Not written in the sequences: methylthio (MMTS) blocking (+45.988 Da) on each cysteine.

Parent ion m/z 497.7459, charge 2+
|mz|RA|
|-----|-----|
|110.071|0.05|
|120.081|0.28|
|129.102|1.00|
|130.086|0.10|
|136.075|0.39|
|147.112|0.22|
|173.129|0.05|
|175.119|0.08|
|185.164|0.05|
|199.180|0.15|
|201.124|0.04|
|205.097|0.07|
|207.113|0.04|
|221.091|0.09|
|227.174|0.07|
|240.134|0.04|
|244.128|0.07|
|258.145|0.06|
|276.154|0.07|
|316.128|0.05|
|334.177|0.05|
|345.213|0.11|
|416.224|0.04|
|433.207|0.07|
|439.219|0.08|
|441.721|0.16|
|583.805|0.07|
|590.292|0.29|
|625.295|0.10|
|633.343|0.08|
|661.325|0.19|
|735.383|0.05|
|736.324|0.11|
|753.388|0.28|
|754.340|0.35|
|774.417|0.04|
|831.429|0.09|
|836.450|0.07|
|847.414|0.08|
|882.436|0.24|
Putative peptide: FGSIGAEGEK
Assignment confidence: 0.90
Lower-ranked matches: none in contention
Modifications: none | Share of listed intensity explained: 34% | Cleavages seen: 4 of 9 | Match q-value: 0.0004 | Measured neutral mass: 993.477 Da | Order not shown by the fragments: S3-G8
Assigned peaks: 120.081 is imm. F, 129.102 is y1-18, 130.086 is y1-17, 147.112 is y1, 205.097 is b2, 258.145 is y2-18, 276.154 is y2, 847.414 is y9

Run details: The protease here was trypsin. The mass spectrometer used was Orbitrap Exploris 480, with HCD as the fragmentation method.